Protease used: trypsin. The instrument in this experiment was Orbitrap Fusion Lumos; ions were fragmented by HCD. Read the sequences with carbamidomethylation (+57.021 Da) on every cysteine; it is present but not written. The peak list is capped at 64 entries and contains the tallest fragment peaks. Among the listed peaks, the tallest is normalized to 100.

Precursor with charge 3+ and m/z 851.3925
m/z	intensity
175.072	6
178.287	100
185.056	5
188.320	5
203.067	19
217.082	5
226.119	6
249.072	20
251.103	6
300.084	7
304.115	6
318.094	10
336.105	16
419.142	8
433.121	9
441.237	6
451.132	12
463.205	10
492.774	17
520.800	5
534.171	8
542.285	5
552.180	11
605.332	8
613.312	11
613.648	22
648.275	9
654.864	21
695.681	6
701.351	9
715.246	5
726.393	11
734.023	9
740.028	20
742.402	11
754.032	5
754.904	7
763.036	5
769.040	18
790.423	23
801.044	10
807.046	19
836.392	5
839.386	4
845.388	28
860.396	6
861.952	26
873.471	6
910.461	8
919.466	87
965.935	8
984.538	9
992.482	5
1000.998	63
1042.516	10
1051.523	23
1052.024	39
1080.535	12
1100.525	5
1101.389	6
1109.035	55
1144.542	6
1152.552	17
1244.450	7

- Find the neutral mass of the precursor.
  2551.156 Da, i.e. (m/z − 1.00728) × 3.

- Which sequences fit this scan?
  {"RFHTLSGGKPQVE(me)GAE(me)DYTDSDD": "90%"}

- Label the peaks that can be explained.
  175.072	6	int(DS-CO)
178.287	100	unassigned
185.056	5	int(DS-H2O)
188.320	5	unassigned
203.067	19	int(DS)
217.082	5	int(TD)
226.119	6	int(PQ)
249.072	20	y2
251.103	6	unassigned
300.084	7	unassigned
304.115	6	int(TDS)
318.094	10	y3-H2O
336.105	16	y3
419.142	8	int(TDSD)
433.121	9	y4-H2O
441.237	6	b3
451.132	12	y4
463.205	10	unassigned
492.774	17	b9(2+)
520.800	5	unassigned
534.171	8	y5-H2O
542.285	5	b4
552.180	11	y5
605.332	8	b11(2+)
613.312	11	unassigned
613.648	22	unassigned
648.275	9	unassigned
654.864	21	b12(2+)
695.681	6	unassigned
701.351	9	unassigned
715.246	5	y6
726.393	11	b13(2+)
734.023	9	unassigned
740.028	20	unassigned
742.402	11	b6
754.032	5	unassigned
754.904	7	b14(2+)
763.036	5	unassigned
769.040	18	unassigned
790.423	23	b15(2+)
801.044	10	unassigned
807.046	19	unassigned
836.392	5	unassigned
839.386	4	unassigned
845.388	28	precursor-H2O(3+)
860.396	6	unassigned
861.952	26	b16(2+)
873.471	6	unassigned
910.461	8	b17-H2O(2+)
919.466	87	b17(2+)
965.935	8	unassigned
984.538	9	b9
992.482	5	b18-NH3(2+)
1000.998	63	b18(2+)
1042.516	10	b19-H2O(2+)
1051.523	23	b19(2+)
1052.024	39	b19(2+) M+1
1080.535	12	unassigned
1100.525	5	b20-NH3(2+)
1101.389	6	y10
1109.035	55	b20(2+)
1144.542	6	unassigned
1152.552	17	b21(2+)
1244.450	7	y11

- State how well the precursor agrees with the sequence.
  The error is +3.7 ppm, given a calculated m/z of 851.3894.

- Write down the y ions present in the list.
  y2, y3, y4, y5, y6, y10 and y11.